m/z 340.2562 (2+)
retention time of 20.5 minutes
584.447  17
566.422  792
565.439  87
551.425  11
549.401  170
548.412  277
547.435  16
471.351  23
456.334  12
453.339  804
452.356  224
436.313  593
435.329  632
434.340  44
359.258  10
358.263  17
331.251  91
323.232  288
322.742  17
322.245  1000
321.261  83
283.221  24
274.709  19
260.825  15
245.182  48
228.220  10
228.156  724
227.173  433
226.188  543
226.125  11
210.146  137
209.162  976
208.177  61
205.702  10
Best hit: unidentified

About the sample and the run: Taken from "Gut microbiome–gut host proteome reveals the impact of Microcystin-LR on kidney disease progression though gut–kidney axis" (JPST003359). Peptides were generated by digestion with trypsin.